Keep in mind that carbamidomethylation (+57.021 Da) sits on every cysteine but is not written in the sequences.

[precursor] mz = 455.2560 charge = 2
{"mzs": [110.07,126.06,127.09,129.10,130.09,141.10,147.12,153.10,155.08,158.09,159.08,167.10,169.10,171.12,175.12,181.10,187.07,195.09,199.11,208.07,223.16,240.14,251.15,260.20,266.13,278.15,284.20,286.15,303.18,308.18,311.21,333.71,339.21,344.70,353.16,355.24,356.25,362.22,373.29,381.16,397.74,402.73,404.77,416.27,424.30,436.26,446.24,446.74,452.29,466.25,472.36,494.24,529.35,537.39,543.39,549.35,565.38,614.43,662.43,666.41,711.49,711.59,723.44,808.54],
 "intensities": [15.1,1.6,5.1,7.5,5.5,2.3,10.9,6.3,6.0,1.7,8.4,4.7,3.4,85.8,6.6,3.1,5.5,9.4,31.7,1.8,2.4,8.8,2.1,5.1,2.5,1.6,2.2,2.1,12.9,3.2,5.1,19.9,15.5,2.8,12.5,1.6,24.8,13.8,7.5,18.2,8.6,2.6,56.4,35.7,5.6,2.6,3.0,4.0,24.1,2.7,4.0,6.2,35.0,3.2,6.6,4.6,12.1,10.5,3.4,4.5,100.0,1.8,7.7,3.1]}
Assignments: y4 at 416.27 | y5 at 529.35 | y6++ at 333.71 | b4 at 381.16 | imm(H) at 110.07 | y7++ at 362.22 | y3 at 303.18 | a4 at 353.16 | y8++ at 397.74 | a2 at 159.08 | y7 at 723.44 | y1 at 175.12 | b5 at 494.24 | b2 at 187.07 | y6 at 666.41 | parent-NH3++ at 446.74 | GHI internal at 308.18 | a5 at 466.25 | AGH internal at 266.13 | ILG internal at 284.20 | y3-NH3 at 286.15 | y1-NH3 at 158.09 | ILGA internal at 355.24
ID: DAGHILGAR (almost certain, 99%)
PTMs: none
Calculated monoisotopic mass: 908.4828 Da
Matched intensity: 31%
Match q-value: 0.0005
Precursor neutral mass: 908.497 Da
Peptide ends: one end was not made by the enzyme
Stretches of unproven order: G7-A8

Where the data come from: Sample details: material: bacterial cells; medium: meat simulation medium; time: exponential growth phase. enzyme=trypsin. Note that the data were acquired on Q Exactive HF-X with HCD fragmentation.